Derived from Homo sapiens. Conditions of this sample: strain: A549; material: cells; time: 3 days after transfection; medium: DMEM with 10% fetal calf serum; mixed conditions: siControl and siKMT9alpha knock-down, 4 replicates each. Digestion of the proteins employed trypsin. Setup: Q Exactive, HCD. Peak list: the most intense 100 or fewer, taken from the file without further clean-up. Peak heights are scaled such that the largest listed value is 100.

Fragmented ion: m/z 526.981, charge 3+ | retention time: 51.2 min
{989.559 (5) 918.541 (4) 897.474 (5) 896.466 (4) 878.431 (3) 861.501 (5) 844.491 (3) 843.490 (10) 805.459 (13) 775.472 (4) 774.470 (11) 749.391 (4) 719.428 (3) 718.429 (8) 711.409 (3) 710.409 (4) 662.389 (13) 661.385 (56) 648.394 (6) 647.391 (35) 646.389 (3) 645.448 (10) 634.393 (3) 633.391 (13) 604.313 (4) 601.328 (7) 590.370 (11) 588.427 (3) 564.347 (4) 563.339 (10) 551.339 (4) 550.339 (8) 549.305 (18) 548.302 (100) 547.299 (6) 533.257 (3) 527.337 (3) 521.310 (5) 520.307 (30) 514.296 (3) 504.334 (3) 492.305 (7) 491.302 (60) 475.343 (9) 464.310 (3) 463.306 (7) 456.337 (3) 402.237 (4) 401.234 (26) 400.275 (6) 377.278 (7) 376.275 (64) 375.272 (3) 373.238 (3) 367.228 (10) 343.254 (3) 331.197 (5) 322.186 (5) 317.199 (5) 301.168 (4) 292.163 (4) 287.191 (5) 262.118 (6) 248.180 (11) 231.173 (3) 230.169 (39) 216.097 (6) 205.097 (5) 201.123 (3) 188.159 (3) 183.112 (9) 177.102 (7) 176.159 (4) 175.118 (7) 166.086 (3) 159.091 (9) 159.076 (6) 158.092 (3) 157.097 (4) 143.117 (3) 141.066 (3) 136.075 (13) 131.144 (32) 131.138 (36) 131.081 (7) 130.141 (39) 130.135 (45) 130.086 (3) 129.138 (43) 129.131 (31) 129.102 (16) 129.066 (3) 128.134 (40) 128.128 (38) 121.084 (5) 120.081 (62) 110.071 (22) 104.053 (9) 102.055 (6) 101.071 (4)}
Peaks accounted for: 548.302 b3, 376.275 y1, 120.081 imm. F, 491.302 y2, 661.385 b4, 130.135 reporter, 129.138 reporter, 128.134 reporter, 130.141 reporter, 230.169 cleaved tag, 128.128 reporter, 131.138 reporter, 647.391 y4, 131.144 reporter, 129.131 reporter, 520.307 a3, 401.234 b2, 549.305 b3 M+1, 129.102 internal GV-CO, 662.389 b4 M+1, 805.459 y6, 633.391 a4, 590.370 y3, 774.470 b5, 843.490 b6-H2O, 183.112 internal LS-H2O, 718.429 y5, 131.081 internal SA-CO, 492.305 y2 M+1, 377.278 y1 M+1, 648.394 y4 M+1, 216.097 internal SAG, 159.076 internal SA, 262.118 internal NF, 521.310 a3 M+1, 989.559 b8, 121.084 imm. F M+1, 861.501 b6, 287.191 b1, 101.071 internal AG-CO, 157.097 internal GV, 775.472 b5 M+1, 918.541 y7, 402.237 b2 M+1, 634.393 a4 M+1, 719.428 y5 M+1, 201.123 internal LS, 231.173 cleaved tag M+1, 844.491 b6-H2O M+1, 373.238 a2, 129.066 internal AG, 141.066 internal SA-H2O
Putative peptide: [+229.1629]-GNFILSAGVDK[+229.1629]
Probability: 0.99
Chemical formula: C66[13C]8H121N15[15N]2O20; Monoisotopic mass: 1577.9183 Da; Share of listed intensity explained: 79%; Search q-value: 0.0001; From protein: F-box-like/WD repeat-containing protein TBL1XR1 (TBL1XR1, Q9BZK7); Organism: Homo sapiens; Precursor neutral mass: 1577.921 Da; Order not shown by the fragments: none